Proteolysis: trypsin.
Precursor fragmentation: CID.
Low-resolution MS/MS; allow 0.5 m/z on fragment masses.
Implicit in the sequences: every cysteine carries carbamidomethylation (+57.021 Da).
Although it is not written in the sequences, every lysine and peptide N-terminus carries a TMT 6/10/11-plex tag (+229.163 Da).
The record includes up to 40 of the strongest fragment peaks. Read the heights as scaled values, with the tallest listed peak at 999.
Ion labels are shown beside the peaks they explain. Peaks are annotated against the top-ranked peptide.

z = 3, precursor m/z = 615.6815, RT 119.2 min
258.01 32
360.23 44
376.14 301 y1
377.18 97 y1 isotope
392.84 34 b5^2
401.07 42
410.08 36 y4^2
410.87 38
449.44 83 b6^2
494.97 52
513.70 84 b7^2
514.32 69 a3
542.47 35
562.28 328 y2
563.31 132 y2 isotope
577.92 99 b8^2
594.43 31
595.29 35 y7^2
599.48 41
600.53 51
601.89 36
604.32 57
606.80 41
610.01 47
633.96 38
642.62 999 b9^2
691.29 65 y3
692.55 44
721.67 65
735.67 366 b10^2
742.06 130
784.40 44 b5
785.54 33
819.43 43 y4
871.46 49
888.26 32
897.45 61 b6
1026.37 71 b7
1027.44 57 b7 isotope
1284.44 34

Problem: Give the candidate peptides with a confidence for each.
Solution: QIANQLEQEWK [very strong]

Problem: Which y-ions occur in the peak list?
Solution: y1, y2, y3, y4 and y7.

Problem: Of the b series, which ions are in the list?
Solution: b5, b6, b7, b8, b9 and b10.

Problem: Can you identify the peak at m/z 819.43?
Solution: The annotation at m/z 819.43 is y4, which stands for the last 4 residues (QEWK), charge 1+.

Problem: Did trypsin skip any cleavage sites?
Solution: Count: 0.